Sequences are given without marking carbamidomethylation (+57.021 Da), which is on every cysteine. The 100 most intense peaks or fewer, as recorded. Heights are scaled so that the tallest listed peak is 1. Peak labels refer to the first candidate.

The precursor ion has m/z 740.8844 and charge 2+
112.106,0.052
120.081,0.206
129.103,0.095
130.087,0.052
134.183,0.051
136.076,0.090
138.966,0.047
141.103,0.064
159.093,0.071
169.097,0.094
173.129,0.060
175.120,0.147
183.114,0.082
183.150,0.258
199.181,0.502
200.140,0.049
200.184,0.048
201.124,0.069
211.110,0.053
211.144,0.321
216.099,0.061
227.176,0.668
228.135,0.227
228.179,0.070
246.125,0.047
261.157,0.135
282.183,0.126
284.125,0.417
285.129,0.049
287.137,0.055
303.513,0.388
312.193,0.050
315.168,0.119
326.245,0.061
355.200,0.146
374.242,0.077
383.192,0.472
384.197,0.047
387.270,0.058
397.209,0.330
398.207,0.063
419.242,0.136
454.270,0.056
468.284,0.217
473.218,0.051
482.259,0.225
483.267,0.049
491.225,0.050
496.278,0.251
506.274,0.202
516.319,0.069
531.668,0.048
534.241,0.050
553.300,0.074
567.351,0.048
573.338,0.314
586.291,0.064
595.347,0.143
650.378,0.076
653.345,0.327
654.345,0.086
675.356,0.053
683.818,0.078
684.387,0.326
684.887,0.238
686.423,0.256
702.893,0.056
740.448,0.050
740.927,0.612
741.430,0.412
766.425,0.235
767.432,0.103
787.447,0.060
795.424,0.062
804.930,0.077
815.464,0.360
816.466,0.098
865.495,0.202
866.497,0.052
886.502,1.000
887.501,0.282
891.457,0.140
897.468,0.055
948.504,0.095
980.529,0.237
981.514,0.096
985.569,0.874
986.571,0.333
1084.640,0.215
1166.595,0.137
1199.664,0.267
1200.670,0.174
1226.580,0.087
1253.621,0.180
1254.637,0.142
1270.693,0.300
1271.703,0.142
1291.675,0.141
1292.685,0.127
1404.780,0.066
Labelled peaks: y1 175.12, y3 419.24, y4 506.27, y5 653.35, y6 766.43, y7 865.50, y8 980.53, y9 1166.60, y10 1253.62, b2 228.14, b3 315.17, y8-NH3²⁺ 482.26, b2-NH3 211.11, a2 200.14, immonium F 120.08, immonium W 159.09, y5+i 654.35, y6+i 767.43, y7+i 866.50
Best candidate: LNSWDVLFSPFR
Match probability: 99%
Not ruled out: n/a
Chemical formula: C71H101N17O18
Calculated monoisotopic mass: 1479.7510 Da
Mass error: +2.2 ppm
Protein match: Putative membrane protein (DFP98_101369, A0A3D9KRP7)
Location: 181-192
Order not fixed by the main ion series: L1-N2, P10-F11

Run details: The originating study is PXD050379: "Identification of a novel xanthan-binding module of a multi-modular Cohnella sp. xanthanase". In terms of species, the sample is from Cohnella sp. Sample conditions: strain: 56 VKM B-36720; genome: JAZDQE000000000; material: culture supernatant (secretome); extract: in-gel tryptic digest. Protease used: trypsin. MS2 spectra: HCD, acquired on Q Exactive HF.